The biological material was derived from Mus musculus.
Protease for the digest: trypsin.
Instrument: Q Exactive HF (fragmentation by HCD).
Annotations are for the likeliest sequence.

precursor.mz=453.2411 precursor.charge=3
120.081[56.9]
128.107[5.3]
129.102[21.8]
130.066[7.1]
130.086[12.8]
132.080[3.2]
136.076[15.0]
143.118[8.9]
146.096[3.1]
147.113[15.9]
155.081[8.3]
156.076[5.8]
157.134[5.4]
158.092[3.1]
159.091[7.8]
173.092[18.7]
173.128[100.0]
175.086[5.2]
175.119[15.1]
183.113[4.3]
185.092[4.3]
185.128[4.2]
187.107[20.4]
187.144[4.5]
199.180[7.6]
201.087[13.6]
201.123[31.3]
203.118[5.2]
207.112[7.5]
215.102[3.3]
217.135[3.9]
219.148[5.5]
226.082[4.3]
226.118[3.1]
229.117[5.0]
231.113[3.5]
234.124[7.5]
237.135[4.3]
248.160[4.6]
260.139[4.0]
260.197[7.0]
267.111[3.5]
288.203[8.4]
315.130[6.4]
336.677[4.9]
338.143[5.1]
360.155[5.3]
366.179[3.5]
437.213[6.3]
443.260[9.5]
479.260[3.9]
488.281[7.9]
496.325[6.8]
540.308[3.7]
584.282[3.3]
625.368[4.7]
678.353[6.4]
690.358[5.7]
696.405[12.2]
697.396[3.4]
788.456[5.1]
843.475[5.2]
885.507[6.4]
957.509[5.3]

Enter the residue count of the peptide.
12 residues.

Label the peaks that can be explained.
147.113 (y1 +K), 260.197 (y2 +L), 496.325 (y4 +HV), 625.368 (y5 +E), 696.405 (y6 +A), 843.475 (y7 +F), 957.509 (y8 +N), 479.260 (y8^2), 201.123 (b2 +SL), 129.102 (y1-H2O), 130.086 (y1-NH3), 183.113 (b2-H2O), 173.128 (a2), 157.134 (int(LA-CO)), 173.092 (int(AE-CO)), 185.128 (int(LA)), 201.087 (int(AE)), 237.135 (int(HV)), 267.111 (int(EH)), 315.130 (int(AEN)), 338.143 (int(AEH)), 366.179 (int(EHV)), 437.213 (int(AEHV)), 120.081 (imm. F)

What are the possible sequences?
SLAENFAEHVLK [0.99]

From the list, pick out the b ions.
b2.

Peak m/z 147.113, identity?
m/z 147.113 represents y1, namely the last residue (K), charge 1+.

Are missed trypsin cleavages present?
No missed cleavages.